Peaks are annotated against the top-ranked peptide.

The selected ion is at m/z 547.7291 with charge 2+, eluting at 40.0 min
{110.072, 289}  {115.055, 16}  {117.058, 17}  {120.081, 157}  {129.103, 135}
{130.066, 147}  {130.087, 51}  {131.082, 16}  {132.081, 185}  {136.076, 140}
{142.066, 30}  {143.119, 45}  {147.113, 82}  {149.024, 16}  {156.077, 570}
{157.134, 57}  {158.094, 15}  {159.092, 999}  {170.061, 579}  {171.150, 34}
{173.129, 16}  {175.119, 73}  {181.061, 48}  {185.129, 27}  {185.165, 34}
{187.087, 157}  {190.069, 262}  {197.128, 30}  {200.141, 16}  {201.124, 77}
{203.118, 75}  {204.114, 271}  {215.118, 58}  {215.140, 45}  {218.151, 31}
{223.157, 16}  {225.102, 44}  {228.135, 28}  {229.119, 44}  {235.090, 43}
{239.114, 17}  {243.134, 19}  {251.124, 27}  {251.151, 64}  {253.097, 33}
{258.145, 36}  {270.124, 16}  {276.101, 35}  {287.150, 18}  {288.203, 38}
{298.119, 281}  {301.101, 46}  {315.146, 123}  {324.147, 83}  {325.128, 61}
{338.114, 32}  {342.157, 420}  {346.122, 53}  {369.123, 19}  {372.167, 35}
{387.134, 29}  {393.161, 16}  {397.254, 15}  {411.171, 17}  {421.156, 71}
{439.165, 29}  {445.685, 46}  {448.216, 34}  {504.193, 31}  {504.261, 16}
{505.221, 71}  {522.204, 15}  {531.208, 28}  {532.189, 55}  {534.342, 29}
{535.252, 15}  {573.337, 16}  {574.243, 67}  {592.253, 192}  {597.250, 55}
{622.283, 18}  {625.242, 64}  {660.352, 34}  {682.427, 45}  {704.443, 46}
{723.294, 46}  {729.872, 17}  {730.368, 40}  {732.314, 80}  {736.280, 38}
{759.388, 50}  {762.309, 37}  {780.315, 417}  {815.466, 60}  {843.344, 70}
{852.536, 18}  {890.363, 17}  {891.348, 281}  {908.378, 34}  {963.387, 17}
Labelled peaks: 110.072 [immonium H], 136.076 [immonium Y], 156.077 [y1], 159.092 [immonium W], 276.101 [internal-GMS], 287.150 [a2], 298.119 [b2-NH3], 315.146 [b2], 324.147 [y2-H2O], 342.157 [y2], 372.167 [b3], 439.165 [internal-GMSY], 445.685 [y7-H2O(2+)], 505.221 [y3], 574.243 [y4-H2O], 592.253 [y4], 723.294 [y5], 736.280 [b6-NH3], 762.309 [y6-H2O], 780.315 [y6], 890.363 [y7-H2O], 891.348 [y7-NH3], 908.378 [y7]
Proposed sequence: WQGMSYWH (prob. 99%)
Modified residues: none | Calculated monoisotopic mass: 1093.4440 Da | Precursor mass error: -0.3 ppm | Cleavages seen: 7 of 7 | Protein's organism: Homo sapiens | Observed mass: 1093.444 Da

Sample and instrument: Origin (species): Homo sapiens. Acquired with HCD fragmentation.